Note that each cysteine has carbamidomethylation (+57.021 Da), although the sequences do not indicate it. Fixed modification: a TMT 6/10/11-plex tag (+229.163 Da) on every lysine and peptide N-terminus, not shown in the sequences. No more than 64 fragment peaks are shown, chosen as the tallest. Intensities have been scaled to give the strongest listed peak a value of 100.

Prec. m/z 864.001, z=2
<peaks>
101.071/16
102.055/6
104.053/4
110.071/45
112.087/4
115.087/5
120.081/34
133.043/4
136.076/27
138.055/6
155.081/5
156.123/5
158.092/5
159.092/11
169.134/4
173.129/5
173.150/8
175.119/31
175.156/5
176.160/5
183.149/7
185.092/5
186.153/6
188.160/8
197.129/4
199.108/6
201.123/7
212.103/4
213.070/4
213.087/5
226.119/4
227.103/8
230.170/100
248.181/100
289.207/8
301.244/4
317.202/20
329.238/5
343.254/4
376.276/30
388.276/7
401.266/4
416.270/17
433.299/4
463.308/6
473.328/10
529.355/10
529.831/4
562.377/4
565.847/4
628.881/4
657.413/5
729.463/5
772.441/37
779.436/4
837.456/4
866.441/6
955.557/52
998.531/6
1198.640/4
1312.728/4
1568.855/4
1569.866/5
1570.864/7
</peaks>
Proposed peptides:
1. SVLQDPELSLLQR: 0.99
Modified residues: only the fixed ones; Formula: C73[13C]4H132N19[15N]O24; Bond coverage: 7 of 12; Protein: WD repeat-containing protein 11 (WDR11, A0A669D3Q8); Position in protein: 900-912; Protein's organism: Oreochromis niloticus; Residues whose order the peaks leave open: P6-E7, L8-Q12
Explained peaks: 230.17 cleaved tag, 955.56 y8, 772.44 b5, 175.12 y1, 317.20 b1, 416.27 b2, 101.07 imm Q, 529.36 b3, 289.21 a1, 388.28 a2, 102.06 imm E, 998.53 b7, 657.41 b4, 158.09 y1-NH3, 729.46 y6, 112.09 imm R-NH3

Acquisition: Sample from Oreochromis niloticus niloticus. Sample details: fraction: 10. enzyme=trypsin. The peptide ions were fragmented by HCD; the mass spectrometer was Q Exactive.